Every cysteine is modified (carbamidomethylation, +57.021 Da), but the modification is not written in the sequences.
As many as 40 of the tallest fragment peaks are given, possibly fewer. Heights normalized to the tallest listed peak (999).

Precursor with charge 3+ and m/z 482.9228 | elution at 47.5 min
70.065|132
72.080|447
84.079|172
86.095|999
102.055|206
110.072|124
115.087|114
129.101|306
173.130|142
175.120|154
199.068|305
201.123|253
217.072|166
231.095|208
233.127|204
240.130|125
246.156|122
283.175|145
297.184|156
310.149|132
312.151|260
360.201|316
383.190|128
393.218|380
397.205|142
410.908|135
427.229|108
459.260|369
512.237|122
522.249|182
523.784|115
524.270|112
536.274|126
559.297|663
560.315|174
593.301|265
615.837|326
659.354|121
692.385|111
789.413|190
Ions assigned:
175.120 → y1 +R
246.156 → y2 +A
393.218 → y3 +F
593.301 → y5 +AE
692.385 → y6 +V
789.413 → y7 +P
459.260 → y8^2+ +K
523.784 → y9^2+ +E
559.297 → y10^2+ +A
615.837 → y11^2+ +L
659.354 → y12^2+ +S
199.068 → b2-18
312.151 → b3-18
383.190 → b4-18
512.237 → b5-18
102.055 → a1
201.123 → int SL
397.205 → int PVAE
70.065 → immonium P
72.080 → immonium V
86.095 → immonium L/I
Best hit: ESLAEKPVAEFAR (confidence 99%)
Formula: C64H103N17O21
Calculated monoisotopic mass: 1445.7514 Da
Precursor error: -3.4 ppm
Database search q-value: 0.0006
Source protein: Phosphate ABC transporter periplasmic substrate-binding protein (pstS2, I3R759)

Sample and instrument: Species: Haloferax mediterranei ATCC 33500. The sample: strain: R-4 (ATCC 33500); material: membrane fraction (detergent micelles); genotype: wild type; treatment: anaerobic with 50 mM nitrate (denitrifying); time: 6 days anaerobic incubation; medium: 20% salt water with 0.5% yeast extract; extract: Triton X-100 solubilised membrane proteins; method: reversed-phase peptide LC, positive ESI QTOF, Auto MS/MS. Protein digestion was performed with trypsin. The experiment used CID for fragmentation.